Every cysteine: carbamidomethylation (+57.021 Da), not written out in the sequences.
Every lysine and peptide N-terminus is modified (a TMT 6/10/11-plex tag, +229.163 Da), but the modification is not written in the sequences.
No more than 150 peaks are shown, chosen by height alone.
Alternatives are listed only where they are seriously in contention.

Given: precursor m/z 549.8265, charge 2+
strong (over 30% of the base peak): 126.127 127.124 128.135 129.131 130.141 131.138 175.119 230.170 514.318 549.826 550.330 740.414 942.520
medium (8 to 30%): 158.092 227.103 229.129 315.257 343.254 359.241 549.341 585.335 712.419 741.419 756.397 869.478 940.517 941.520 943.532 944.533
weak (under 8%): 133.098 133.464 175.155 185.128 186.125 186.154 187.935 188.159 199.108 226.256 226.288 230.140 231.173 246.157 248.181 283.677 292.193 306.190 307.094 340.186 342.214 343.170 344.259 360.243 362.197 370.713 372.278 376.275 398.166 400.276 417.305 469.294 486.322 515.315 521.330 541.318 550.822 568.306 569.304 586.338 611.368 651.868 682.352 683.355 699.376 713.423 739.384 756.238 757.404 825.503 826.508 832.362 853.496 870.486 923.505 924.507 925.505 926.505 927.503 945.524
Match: LGNPEIAR, near certain, 99%
PTMs: only the fixed ones; Molecular formula: C45[13C]4H84N13[15N]O14; Monoisotopic mass: 1097.6396 Da; Precursor mass error: -1.0 ppm; Matched intensity: 77%; Bonds covered: 7 of 7; Organism: Homo sapiens; Precursor neutral mass: 1097.638 Da; Order not shown by the fragments: none
Identified fragments: prec(2+) at 549.83 | tag reporter at 128.14 | tag reporter at 127.12 | prec(2+) iso1 at 550.33 | tag reporter at 126.13 | b3 at 514.32 | tag reporter at 131.14 | tag reporter at 130.14 | cleaved tag at 230.17 | y1 at 175.12 | tag reporter at 129.13 | b5 at 740.41 | y7 at 756.40 | b5 iso1 at 741.42 | y3 at 359.24 | a5 at 712.42 | y5 at 585.34 | internal PE at 227.10 | y1-NH3 at 158.09 | y2-NH3 at 229.13 | a1 at 315.26 | b1 at 343.25 | b2 at 400.28 | a3 at 486.32 | b6 at 853.50 | y5-NH3 at 568.31 | y7 iso1 at 757.40 | internal PEI at 340.19 | a6 at 825.50 | y5 iso1 at 586.34 | cleaved tag iso1 at 231.17 | internal PE-CO at 199.11 | y3-NH3 at 342.21 | y6-NH3 at 682.35 | internal IA at 185.13 | y2 at 246.16 | y6 at 699.38 | a5 iso1 at 713.42 | internal GNPE at 398.17 | y3 iso1 at 360.24 | a2 at 372.28 | b1 iso1 at 344.26 | prec-NH3(2+) at 541.32 | b4 at 611.37 | y5-NH3 iso1 at 569.30 | a6 iso1 at 826.51 | y6-NH3 iso1 at 683.36

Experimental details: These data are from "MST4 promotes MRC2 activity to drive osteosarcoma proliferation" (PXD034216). The sample was sourced from Homo sapiens. Protease: trypsin. Fragmentation: HCD; instrument: Orbitrap Fusion.